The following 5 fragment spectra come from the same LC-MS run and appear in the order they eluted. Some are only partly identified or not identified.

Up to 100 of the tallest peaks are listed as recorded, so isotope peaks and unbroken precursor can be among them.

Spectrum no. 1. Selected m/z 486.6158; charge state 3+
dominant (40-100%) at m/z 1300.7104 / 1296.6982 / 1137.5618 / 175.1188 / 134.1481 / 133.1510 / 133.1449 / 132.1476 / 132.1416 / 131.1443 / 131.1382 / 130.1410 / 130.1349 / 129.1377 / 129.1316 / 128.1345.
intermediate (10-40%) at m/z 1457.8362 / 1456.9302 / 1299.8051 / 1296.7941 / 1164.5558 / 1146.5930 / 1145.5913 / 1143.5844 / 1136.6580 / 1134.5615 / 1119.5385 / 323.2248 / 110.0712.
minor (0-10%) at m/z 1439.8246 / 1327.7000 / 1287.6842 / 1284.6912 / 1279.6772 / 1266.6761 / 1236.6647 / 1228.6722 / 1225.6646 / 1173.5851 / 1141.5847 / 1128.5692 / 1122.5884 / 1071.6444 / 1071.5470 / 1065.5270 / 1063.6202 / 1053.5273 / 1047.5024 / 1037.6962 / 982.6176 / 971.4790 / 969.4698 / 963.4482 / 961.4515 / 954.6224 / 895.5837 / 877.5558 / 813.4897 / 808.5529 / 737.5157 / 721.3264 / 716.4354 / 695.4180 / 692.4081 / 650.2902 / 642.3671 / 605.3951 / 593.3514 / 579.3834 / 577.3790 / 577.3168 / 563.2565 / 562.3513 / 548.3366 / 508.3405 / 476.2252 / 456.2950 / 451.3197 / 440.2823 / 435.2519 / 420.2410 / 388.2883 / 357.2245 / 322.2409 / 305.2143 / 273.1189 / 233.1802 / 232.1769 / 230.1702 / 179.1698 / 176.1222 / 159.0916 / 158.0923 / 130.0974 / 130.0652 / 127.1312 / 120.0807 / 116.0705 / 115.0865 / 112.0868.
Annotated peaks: 175.1188: y1 +R, 476.2252: y3 +WN[+0.9840], 563.2565: y4 +S, 650.2902: y5 +S, 721.3264: y6 +A, 737.5157: b1 +[+304.2071]-K[+304.2071], 808.5529: b2 +A, 895.5837: b3 +S, 982.6176: b4 +S, 642.3671: b6(2+) +WN[+0.9840], 158.0923: y1-NH3, 273.1189: y2-NH3, 954.6224: a4, 1457.8362: p, 112.0868: immonium R-NH3, 159.0916: immonium W, 305.2143: tag ion, 127.1312: reporter, 128.1345: reporter, 129.1316: reporter, 129.1377: reporter, 130.1349: reporter, 130.1410: reporter, 131.1382: reporter, 131.1443: reporter, 132.1416: reporter, 132.1476: reporter, 133.1449: reporter, 133.1510: reporter, 134.1481: reporter, 176.1222: y1+i
Proposed peptides:
1. [+304.2071]-K[+304.2071]ASSWN[+0.9840]R, 70%
2. anything else, 30%
Observed mass: 1456.826 Da

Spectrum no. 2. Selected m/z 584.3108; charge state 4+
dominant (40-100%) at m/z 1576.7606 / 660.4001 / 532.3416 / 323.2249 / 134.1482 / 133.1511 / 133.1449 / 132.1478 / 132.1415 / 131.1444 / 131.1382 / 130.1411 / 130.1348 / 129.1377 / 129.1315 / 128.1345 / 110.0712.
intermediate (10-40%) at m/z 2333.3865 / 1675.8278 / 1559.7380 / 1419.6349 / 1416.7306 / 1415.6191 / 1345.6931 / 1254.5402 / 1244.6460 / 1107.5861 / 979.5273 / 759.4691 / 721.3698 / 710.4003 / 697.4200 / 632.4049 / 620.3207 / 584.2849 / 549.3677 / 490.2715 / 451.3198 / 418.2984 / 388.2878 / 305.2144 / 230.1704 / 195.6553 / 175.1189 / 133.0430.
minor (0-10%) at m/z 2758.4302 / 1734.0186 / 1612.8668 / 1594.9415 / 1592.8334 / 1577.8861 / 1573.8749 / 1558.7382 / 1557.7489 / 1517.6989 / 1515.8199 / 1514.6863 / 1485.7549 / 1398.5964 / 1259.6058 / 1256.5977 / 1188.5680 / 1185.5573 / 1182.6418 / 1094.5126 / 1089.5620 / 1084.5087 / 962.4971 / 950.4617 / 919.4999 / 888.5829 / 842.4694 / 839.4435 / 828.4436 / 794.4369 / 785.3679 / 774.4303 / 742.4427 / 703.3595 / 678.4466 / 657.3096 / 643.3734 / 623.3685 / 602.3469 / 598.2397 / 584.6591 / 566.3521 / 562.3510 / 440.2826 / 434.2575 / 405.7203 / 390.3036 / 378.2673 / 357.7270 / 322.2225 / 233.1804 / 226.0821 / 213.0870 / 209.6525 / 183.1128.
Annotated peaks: 451.3198: y1 +K[+304.2071], 566.3521: y2 +D, 623.3685: y3 +G, 710.4003: y4 +S, 839.4435: y5 +E, 1515.8199: y8 +DEK[+304.2071], 1612.8668: y9 +P, 434.2575: b1 +[+304.2071]-E, 620.3207: b3 +GE, 721.3698: b4 +T, 703.3595: b4-H2O, 305.2144: tag ion, 128.1345: reporter, 129.1315: reporter, 129.1377: reporter, 130.1348: reporter, 130.1411: reporter, 131.1382: reporter, 131.1444: reporter, 132.1415: reporter, 132.1478: reporter, 133.1449: reporter, 133.1511: reporter, 134.1482: reporter
Proposed peptides:
1. [+304.2071]-EGETPDEK[+304.2071]ESGDK[+304.2071] selected as M+1, 90%
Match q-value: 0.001
Source protein: Hypoxia up-regulated protein 1 (Hyou1, Q63617)
Observed mass: 2333.214 Da (M+1 peak)

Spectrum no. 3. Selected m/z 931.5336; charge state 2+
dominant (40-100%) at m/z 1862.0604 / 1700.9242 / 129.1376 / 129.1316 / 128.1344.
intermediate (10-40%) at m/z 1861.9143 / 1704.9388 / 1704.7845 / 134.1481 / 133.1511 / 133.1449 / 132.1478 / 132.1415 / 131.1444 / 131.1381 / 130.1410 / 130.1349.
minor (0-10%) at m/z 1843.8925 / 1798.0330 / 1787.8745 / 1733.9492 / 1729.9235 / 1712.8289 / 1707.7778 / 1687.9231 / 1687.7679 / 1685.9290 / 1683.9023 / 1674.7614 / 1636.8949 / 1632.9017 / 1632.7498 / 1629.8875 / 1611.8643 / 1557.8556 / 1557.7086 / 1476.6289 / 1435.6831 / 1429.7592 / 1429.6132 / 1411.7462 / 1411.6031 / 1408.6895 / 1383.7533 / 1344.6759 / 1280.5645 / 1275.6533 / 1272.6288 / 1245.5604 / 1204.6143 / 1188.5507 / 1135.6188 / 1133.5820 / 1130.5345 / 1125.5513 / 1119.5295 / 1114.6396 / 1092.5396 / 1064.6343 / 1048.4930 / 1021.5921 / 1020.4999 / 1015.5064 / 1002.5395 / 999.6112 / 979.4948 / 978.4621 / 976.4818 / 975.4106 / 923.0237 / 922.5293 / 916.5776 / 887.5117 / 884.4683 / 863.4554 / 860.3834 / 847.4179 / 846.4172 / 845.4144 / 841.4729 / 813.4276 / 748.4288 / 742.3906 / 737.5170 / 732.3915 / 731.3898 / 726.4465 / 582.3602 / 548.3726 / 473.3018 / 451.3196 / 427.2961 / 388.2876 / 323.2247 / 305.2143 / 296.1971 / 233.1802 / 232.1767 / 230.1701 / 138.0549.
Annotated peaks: 451.3196: y1 +K[+304.2071], 726.4465: y3 +FQ, 863.4554: y4 +D[+21.9819], 1125.5513: y6 +FD, 737.5170: b1 +[+304.2071]-K[+304.2071], 999.6112: b3 +FD, 1411.7462: b6 +D[+21.9819]FQ, 1383.7533: a6, 922.5293: p-H2O(2+), 1862.0604: p, 305.2143: tag ion, 128.1344: reporter, 129.1316: reporter, 129.1376: reporter, 130.1349: reporter, 130.1410: reporter, 131.1381: reporter, 131.1444: reporter, 132.1415: reporter, 132.1478: reporter, 133.1449: reporter, 133.1511: reporter, 134.1481: reporter, 923.0237: p-H2O(2+)+i
Proposed peptides:
1. [+304.2071]-K[+304.2071]FDDFQK[+304.2071] with a sodium ion in place of a proton (+21.982 Da); the site is not settled, 25%
2. anything else, 75%
Observed mass: 1861.053 Da

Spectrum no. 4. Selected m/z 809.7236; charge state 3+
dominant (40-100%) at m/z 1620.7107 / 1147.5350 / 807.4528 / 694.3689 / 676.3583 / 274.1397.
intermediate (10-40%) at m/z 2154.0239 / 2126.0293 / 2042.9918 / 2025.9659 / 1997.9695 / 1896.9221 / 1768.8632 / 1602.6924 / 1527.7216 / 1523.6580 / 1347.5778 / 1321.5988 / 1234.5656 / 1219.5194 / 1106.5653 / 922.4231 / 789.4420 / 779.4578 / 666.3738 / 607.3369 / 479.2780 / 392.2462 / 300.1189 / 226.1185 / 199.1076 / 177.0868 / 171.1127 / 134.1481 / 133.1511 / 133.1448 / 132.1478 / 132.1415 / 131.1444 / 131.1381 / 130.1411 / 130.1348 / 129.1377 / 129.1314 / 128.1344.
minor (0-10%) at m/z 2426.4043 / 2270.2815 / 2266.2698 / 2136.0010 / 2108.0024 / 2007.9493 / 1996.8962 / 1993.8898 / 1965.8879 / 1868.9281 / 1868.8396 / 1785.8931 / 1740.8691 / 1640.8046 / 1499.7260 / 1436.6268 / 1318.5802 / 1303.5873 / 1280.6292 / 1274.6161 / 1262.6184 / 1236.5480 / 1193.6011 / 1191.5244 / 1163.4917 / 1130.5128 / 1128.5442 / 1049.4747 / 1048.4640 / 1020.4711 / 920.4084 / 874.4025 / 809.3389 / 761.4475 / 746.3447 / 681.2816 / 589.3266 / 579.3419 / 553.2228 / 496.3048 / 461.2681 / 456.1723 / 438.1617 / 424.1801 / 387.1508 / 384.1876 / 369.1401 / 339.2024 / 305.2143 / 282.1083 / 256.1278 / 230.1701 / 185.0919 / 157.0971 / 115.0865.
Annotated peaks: 177.0868: y2 +TG, 274.1397: y3 +P, 553.2228: y5 +E[+21.9819]Q, 681.2816: y6 +Q, 922.4231: y8 +LQ, 1147.5350: y10 +PQ, 1234.5656: y11 +S, 1321.5988: y12 +S, 1436.6268: y13 +D, 1523.6580: y14 +S, 1620.7107: y15 +P, 392.2462: b1 +[+304.2071]-S, 479.2780: b2 +S, 607.3369: b3 +Q, 694.3689: b4 +S, 807.4528: b5 +L, 1106.5653: b8 +PSD, 1193.6011: b9 +S, 1280.6292: b10 +S, 2025.9659: b16, 2154.0239: b17 +Q, 256.1278: y3-H2O, 384.1876: y4-H2O, 1130.5128: y10-NH3, 1303.5873: y12-H2O, 1602.6924: y15-H2O, 461.2681: b2-H2O, 589.3266: b3-H2O, 676.3583: b4-H2O, 789.4420: b5-H2O, 1262.6184: b10-H2O, 2007.9493: b16-H2O, 2136.0010: b17-H2O, 579.3419: a3, 666.3738: a4, 779.4578: a5, 1997.9695: a16, 2126.0293: a17, 157.0971: internal-PS-CO, 171.1127: internal-PT-CO, 185.0919: internal-PS, 199.1076: internal-PT, 226.1185: internal-PQ, 282.1083: internal-PSD-H2O, 300.1189: internal-PSD, 339.2024: internal-PQL, 387.1508: internal-PSDS, 746.3447: internal-PQLQQE[+21.9819], 305.2143: tag ion, 128.1344: reporter, 129.1314: reporter, 129.1377: reporter, 130.1348: reporter, 130.1411: reporter, 131.1381: reporter, 131.1444: reporter, 132.1415: reporter, 132.1478: reporter, 133.1448: reporter, 133.1511: reporter, 134.1481: reporter
Proposed peptides:
1. [+304.2071]-SSQSLPSDSSPQLQQEQPTG, carrying a sodium ion in place of a proton (+21.982 Da) at an undetermined site, 90%
Source protein: Synaptojanin-1 (Synj1, Q62910)
Observed mass: 2426.149 Da

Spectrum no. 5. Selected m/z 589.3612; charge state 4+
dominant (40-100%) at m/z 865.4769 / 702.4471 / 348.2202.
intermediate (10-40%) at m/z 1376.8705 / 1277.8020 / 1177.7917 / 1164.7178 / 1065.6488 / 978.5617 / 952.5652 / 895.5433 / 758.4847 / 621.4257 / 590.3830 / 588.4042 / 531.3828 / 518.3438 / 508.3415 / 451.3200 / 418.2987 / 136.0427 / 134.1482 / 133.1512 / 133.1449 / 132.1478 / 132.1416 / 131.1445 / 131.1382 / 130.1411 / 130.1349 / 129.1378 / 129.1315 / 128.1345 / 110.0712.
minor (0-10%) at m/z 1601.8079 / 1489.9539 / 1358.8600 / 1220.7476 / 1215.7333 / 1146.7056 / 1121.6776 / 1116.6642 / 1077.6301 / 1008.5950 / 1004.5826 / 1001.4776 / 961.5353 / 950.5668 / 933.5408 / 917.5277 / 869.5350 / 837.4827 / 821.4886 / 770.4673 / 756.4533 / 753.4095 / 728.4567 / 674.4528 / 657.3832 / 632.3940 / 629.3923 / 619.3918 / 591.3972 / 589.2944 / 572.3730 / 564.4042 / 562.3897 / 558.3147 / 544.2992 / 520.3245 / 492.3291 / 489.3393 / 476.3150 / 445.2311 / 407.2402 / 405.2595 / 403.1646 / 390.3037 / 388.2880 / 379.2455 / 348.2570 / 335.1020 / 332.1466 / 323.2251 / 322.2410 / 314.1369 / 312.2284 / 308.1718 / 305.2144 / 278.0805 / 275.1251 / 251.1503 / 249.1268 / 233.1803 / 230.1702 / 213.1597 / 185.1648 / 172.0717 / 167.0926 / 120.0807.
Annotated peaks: 451.3200: y1 +K[+304.2071], 508.3415: y2 +G, 621.4257: y3 +L, 758.4847: y4 +H, 895.5433: y5 +H, 952.5652: y6 +G, 1065.6488: y7 +L, 1164.7178: y8 +V, 1277.8020: y9 +I, 1376.8705: y10 +V, 1489.9539: y11 +I, 418.2987: b1 +[+304.2071]-L, 531.3828: b2 +L, 702.4471: b4 +GN, 865.4769: b5 +M[+31.9898], 978.5617: b6 +I, 1077.6301: b7 +V, 961.5353: b6-NH3, 390.3037: a1, 674.4528: a4, 837.4827: a5, 950.5668: a6, 172.0717: internal-GN, 185.1648: internal-IV-CO, 213.1597: internal-IV, 251.1503: internal-HL, 275.1251: internal-HH, 278.0805: internal-NM[+31.9898], 308.1718: internal-LGH, 312.2284: internal-VIV, 332.1466: internal-GHH, 335.1020: internal-GNM[+31.9898], 407.2402: internal-VLGH, 445.2311: internal-LGHH, 110.0712: immonium H, 305.2144: tag ion, 128.1345: reporter, 129.1315: reporter, 129.1378: reporter, 130.1349: reporter, 130.1411: reporter, 131.1382: reporter, 131.1445: reporter, 132.1416: reporter, 132.1478: reporter, 133.1449: reporter, 133.1512: reporter, 134.1482: reporter
Proposed peptides:
1. [+304.2071]-LLGNM[+31.9898]IVIVLGHHLGK[+304.2071], 90%
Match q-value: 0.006
Observed mass: 2353.416 Da

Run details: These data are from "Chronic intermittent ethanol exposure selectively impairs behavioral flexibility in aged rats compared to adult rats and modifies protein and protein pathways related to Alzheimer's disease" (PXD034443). Taxon: Rattus norvegicus. Conditions of this sample: material: hippocampus; time: aged (70 weeks old at start); tmt mix: ethanol gavage and water gavage rats; fraction: 10. Peptides were produced with trypsin as the protease. The instrument was Q Exactive HF.